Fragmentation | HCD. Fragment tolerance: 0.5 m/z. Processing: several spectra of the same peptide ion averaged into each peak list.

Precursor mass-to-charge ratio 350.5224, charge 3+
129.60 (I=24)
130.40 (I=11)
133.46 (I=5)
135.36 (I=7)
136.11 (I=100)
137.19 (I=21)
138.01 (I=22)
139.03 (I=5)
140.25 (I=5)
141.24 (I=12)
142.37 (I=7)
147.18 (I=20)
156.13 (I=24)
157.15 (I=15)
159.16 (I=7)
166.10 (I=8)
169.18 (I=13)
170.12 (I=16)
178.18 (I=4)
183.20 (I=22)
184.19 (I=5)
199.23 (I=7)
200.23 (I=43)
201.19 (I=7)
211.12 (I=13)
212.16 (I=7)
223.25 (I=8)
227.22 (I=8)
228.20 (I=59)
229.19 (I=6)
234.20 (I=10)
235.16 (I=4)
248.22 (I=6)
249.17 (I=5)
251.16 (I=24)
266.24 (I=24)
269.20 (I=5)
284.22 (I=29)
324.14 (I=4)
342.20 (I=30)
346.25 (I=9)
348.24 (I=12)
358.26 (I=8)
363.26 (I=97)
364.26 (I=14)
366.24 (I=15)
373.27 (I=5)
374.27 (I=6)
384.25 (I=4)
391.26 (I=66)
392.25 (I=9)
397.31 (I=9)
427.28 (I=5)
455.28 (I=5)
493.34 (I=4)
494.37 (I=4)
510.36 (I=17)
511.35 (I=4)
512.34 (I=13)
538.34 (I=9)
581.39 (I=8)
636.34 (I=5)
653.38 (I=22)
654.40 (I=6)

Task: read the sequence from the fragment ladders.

The precursor sits at m/z 350.5224 with charge 3+, so the neutral mass is 1048.545 Da.

From a start of water plus a proton (19.018), the y ions read from the C-terminal end:
y1 147.18: +128.16 = K/Q
y2 284.22: +137.04 = H
y3 397.31: +113.09 = L/I
y4 512.34: +115.03 = D
Going from the last y ion to the whole peptide (MH+): 537.21 = a gap, left open

Starting from a proton (1.007), the b series reads from the N-terminus:
b2 228.20: +227.19 = a gap that could be A + R, or K/Q + V, or L/I + N
b3 391.26: +163.06 = Y
b4 538.34: +147.08 = F
b5 653.38: +115.04 = D
What remains between the final b ion and the whole peptide (MH+, less water)? 378.16 = a gap, left open

The steps fix (227.19 Da)YFDLH(K/Q), where a mass stands for residues that they leave open. Leu and Ile weigh the same, so both are written L.

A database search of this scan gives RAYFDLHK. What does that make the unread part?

The gap of 227.19 is RA, calculated 227.138.
Calculated mass 1048.545 Da; observed 1048.545 Da.

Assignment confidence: 99%
Assignments: immonium Y 136.11 | y1 147.18 | y3^2 199.23 | a2 200.23 | b2 228.20 | y2-H2O 266.24 | y2 284.22 | a3 363.26 | b3-H2O 373.27 | b3-NH3 374.27 | b3 391.26 | b3 isotope 392.25 | y3 397.31 | y4 512.34 | b4 538.34 | b5-NH3 636.34 | b5 653.38 | b5 isotope 654.40